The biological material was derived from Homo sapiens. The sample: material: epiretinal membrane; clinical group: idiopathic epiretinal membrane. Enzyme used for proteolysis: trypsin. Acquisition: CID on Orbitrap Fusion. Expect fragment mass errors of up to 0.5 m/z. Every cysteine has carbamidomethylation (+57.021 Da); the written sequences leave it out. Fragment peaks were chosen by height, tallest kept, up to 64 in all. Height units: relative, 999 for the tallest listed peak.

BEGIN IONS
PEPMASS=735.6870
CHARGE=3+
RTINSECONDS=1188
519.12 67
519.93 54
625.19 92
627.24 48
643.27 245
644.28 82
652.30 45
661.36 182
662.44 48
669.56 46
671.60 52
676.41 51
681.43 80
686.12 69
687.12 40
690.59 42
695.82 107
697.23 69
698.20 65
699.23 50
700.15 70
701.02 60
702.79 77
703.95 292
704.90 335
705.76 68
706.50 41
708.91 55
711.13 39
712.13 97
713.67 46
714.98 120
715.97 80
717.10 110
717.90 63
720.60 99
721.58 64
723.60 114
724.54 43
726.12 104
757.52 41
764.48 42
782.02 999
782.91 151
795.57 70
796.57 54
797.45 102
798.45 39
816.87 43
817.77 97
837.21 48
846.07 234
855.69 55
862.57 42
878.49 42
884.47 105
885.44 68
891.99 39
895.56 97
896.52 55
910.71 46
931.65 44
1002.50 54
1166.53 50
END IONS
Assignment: GETGAVGAP[+15.9949]GAP[+15.9949]GPP[+15.9949]GSP[+15.9949]GPAGPTGK (confidence 30%); or other (confidence 70%)
Measured neutral mass: 2204.039 Da
Explained peaks:
ion	m/z
y7	627.24
y9	797.45
y18++	782.02
y19++	817.77
y20++	846.07
y21++	895.56
b8	643.27
b17++	704.90
b8-H2O	625.19
b17-H2O++	695.82
y15++ or b16++	661.36
y10 or b11	884.47
b8 M+1	644.28
y9 M+1	798.45